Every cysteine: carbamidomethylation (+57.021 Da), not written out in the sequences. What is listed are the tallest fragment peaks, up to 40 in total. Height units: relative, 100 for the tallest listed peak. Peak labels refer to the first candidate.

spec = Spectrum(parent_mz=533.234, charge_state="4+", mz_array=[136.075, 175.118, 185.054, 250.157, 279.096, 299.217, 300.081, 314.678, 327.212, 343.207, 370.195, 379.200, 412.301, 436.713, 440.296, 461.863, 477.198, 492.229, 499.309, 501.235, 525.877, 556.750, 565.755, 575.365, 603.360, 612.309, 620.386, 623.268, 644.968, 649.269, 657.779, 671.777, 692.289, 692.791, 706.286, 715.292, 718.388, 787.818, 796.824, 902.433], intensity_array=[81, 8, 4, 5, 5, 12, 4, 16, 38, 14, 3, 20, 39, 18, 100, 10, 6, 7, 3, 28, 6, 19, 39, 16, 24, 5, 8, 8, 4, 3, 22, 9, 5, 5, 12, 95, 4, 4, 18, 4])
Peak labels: imm. Y 136.075, y1 175.118, y4++ 250.157, internal YD 279.096, a3 299.217, y5++ 314.678, b3 327.212, y3 343.207, y6-H2O++ 370.195, y6++ 379.200, a4 412.301, y7++ 436.713, b4 440.296, y8-H2O++ 492.229, y4 499.309, y8++ 501.235, y9-H2O++ 556.750, y9++ 565.755, a5 575.365, b5 603.360, y10++ 623.268, y11-H3PO4++ 657.779, y12-H3PO4++ 715.292, b6 718.388, y13-H3PO4++ 796.824, b8-H3PO4 902.433
Suggested sequence: RGLLYDS[+79.9663]DEEDEERPAR
Assignment confidence: confident
Other possibilities: -
Formula: C84H133N26O37P | Calculated monoisotopic mass: 2128.9063 Da | Share of listed intensity explained: 88% | Bond coverage: 13 of 16 | From protein: DNA replication licensing factor MCM2 (MCM2, P49736) | Measured neutral mass: 2128.907 Da

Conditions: The sample was sourced from Homo sapiens. Which instrument? Orbitrap Fusion.